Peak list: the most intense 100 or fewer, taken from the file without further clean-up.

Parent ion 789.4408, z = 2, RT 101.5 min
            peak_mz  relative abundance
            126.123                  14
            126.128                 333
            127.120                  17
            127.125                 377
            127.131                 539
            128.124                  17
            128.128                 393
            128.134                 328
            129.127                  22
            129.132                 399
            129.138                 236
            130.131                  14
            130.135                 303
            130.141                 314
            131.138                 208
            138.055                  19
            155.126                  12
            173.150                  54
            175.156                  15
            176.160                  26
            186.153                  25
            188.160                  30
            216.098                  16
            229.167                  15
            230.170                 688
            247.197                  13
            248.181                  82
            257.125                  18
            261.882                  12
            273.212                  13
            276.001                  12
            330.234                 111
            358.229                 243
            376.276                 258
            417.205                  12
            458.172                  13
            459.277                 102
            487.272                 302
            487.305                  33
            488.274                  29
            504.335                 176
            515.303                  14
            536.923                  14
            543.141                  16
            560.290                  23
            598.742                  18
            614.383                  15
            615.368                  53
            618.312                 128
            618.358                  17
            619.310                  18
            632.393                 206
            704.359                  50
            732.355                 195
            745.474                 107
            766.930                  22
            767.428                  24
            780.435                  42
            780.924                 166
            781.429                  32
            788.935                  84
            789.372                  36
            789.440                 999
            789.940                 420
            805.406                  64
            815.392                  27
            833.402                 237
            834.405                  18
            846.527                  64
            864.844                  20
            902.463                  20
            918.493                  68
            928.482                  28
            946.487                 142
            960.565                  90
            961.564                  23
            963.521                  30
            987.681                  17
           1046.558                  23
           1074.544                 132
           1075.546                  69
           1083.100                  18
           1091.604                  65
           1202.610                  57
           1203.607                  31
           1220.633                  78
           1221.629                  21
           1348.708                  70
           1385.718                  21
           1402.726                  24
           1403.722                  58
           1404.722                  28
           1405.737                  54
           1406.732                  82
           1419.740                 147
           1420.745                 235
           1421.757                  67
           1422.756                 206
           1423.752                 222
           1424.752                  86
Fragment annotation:
m/z 376.276: y1+ +K(tmt)
m/z 504.335: y2+ +Q
m/z 632.393: y3+ +Q
m/z 745.474: y4+ +L
m/z 846.527: y5+ +T
m/z 960.565: y6+ +N
m/z 1091.604: y7+ +M
m/z 358.229: b1+ +(tmt)-Q
m/z 487.272: b2+ +E
m/z 618.312: b3+ +M
m/z 732.355: b4+ +N
m/z 833.402: b5+ +T
m/z 946.487: b6+ +L
m/z 1074.544: b7+ +Q
m/z 1202.610: b8+ +Q
m/z 487.305: y2-NH3+
m/z 614.383: y3-H2O+
m/z 615.368: y3-NH3+
m/z 815.392: b5-H2O+
m/z 928.482: b6-H2O+
m/z 330.234: a1+
m/z 459.277: a2+
m/z 704.359: a4+
m/z 805.406: a5+
m/z 918.493: a6+
m/z 780.435: p-H2O++
m/z 780.924: p-NH3++
m/z 789.440: p++
m/z 216.098: internal-NT
m/z 257.125: internal-QQ
m/z 230.170: cleaved tag
m/z 126.123: reporter
m/z 126.128: reporter
m/z 127.120: reporter
m/z 127.125: reporter
m/z 127.131: reporter
m/z 128.124: reporter
m/z 128.128: reporter
m/z 128.134: reporter
m/z 129.127: reporter
m/z 129.132: reporter
m/z 129.138: reporter
m/z 130.131: reporter
m/z 130.135: reporter
m/z 130.141: reporter
m/z 131.138: reporter
m/z 488.274: b2+ iso1
m/z 781.429: p-NH3++ iso1
m/z 789.940: p++ iso1
m/z 834.405: b5+ iso1
m/z 961.564: y6+ iso1
m/z 1075.546: b7+ iso1
m/z 1203.607: b8+ iso1
First choice: (tmt)-QEMNTLQQK(tmt) (secure)
Elemental formula: C61[13C]8H118N16[15N]2O21S
Protein's organism: Homo sapiens

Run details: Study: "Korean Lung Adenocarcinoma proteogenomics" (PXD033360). Source organism: Homo sapiens. Experimental condition: material: lung tissue; clinical group: never-smoker lung adenocarcinoma without EGFR or ALK alteration; extract: tryptic peptides, high-pH reversed-phase fraction, global proteome; fraction: 10. Digestion enzyme: trypsin. Spectra were recorded on Q Exactive using HCD fragmentation.